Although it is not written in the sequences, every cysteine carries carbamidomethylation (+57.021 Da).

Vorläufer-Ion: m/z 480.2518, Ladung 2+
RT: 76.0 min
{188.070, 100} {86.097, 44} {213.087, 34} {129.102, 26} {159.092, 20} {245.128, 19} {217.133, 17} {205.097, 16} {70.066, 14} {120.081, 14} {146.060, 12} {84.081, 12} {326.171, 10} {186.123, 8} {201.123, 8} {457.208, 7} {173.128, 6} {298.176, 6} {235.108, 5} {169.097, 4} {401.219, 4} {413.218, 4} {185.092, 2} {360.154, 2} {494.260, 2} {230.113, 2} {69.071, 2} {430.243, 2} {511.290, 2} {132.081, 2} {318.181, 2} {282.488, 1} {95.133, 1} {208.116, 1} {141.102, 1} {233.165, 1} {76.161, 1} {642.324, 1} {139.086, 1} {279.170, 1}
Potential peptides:
  GKPFPDIW: more likely than not
Peak labels: imm(P) 70.066, imm(K-NH3) 84.081, imm(L/I) 86.097, imm(F) 120.081, imm(W) 159.092, b2-NH3 169.097, b2 186.123, y1 205.097, y2 318.181, int. PDI 326.171, int. FPD 360.154, b4-NH3 413.218, b4 430.243, int. PFPD 457.208, b6 642.324

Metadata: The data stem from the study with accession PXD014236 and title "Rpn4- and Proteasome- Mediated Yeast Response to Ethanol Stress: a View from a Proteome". The sample analysed here came from Saccharomyces cerevisiae. Sample conditions: medium: YPD. Digestion of the proteins employed trypsin. Acquisition was done on Q Exactive HF.